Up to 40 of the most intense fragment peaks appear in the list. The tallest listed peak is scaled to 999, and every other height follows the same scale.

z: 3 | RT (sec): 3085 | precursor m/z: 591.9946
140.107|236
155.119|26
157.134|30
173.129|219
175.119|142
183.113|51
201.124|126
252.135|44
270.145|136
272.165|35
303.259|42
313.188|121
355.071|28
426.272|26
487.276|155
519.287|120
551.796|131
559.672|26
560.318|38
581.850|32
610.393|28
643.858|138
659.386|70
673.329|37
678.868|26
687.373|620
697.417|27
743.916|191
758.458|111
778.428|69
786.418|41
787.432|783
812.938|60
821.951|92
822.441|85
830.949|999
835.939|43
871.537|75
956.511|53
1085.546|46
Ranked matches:
#1 ISSLSK[Propionyl]EGLIERTER (0.90)
PTMs: propionylation on K6
From protein: Large ribosomal subunit protein mL45 (MRPL45, Q9BRJ2)
Residues: 97-111
Order not fixed by the main ion series: G8-E14
Fragment annotation:
175.119	y1 +R
487.276	y8^2
551.796	y9^2 +E
643.858	y10^2 +K[Propionyl]
687.373	y11^2 +S
743.916	y12^2 +L
787.432	y13^2 +S
830.949	y14^2 +S
201.124	b2 +IS
673.329	y5-NH3
786.418	y6-NH3
956.511	y8-NH3
778.428	y13-H2O^2
821.951	y14-H2O^2
822.441	y14-NH3^2
183.113	b2-H2O
270.145	b3-H2O
173.129	a2

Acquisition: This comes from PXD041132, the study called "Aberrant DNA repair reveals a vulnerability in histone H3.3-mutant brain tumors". Source organism: Homo sapiens. The study asks how pediatric glioma histone H3.3 mutations (K27M, G34R, G34V) affect histone modifications alongside aberrant DNA repair. U2OS cells expressing SNAP-tagged wild-type or mutant H3.3 were extracted, and histone bands were profiled for post-translational modifications by label-free LC-MS/MS, with solvent blanks included. Conditions of this sample: strain: U2OS; material: cells (histone gel bands from total extract). The protease used was trypsin. Fragment spectra were generated by HCD and measured on Q Exactive HF.